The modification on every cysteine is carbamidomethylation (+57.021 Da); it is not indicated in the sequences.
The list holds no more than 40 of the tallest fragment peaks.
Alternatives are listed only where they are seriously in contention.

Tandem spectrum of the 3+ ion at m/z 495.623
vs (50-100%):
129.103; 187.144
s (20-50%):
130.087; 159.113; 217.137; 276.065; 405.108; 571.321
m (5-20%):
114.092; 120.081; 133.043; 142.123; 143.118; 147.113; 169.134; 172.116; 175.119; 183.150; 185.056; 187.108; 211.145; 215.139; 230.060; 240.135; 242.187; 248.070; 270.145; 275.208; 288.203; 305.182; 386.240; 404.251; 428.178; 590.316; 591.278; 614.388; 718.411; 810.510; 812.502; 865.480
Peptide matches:
1. SVSCLKPVPIVGTK 90%
Modifications: only the fixed ones | Theoretical neutral mass: 1483.8432 Da | Bonds covered: 6 of 13 | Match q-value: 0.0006 | Source protein: Saccharopine dehydrogenase-like oxidoreductase (Sccpdh, Q8R127) | Precursor neutral mass: 1483.847 Da
Peaks accounted for: y1-H2O at 129.103; y1-NH3 at 130.087; imm. C(cam) at 133.043; y1 at 147.113; a2 at 159.113; b2 at 187.108; y3 at 305.182; y4-H2O at 386.240; y4 at 404.251; y6 at 614.388; y8 at 810.510

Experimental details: The material is from Mus musculus. Recorded for this sample: strain: C57BL/6J; material: isolated lung alveolar type 2 cells; genotype: Sftpc I73T knock-in (I73T/CreERT). Protein cleavage by trypsin. These are HCD spectra acquired on Q Exactive HF.